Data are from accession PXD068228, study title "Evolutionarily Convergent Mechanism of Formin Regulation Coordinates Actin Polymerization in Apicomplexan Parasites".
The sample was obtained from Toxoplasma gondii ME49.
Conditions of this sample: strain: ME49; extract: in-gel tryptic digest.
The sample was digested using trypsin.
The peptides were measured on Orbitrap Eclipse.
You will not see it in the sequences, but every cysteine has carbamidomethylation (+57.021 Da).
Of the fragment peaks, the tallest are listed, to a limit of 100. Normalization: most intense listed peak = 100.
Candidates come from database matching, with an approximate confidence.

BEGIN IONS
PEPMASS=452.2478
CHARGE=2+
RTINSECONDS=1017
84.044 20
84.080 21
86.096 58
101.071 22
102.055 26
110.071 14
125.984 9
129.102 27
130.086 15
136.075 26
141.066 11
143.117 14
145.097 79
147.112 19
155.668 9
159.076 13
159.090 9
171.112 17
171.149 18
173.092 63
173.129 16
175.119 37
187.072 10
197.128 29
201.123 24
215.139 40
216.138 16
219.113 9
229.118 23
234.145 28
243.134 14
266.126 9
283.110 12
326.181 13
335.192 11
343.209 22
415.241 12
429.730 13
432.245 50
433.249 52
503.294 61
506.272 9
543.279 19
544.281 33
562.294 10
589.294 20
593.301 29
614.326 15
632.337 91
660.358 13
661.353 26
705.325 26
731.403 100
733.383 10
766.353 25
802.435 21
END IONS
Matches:
#1 TAVESQLR: 0.99
Mass error: -1.2 ppm | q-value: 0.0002 | Observed mass: 902.481 Da | Order not shown by the fragments: S5-L7
Assigned peaks: 731.403 = y6, 632.337 = y5, 145.097 = a2, 173.092 = b2, 503.294 = y4, 86.096 = Imm-L/I, 175.119 = y1, 102.055 = Imm-E, 101.071 = Imm-Q, 802.435 = y7, 84.044 = Imm-E-H2O, 614.326 = y5-H2O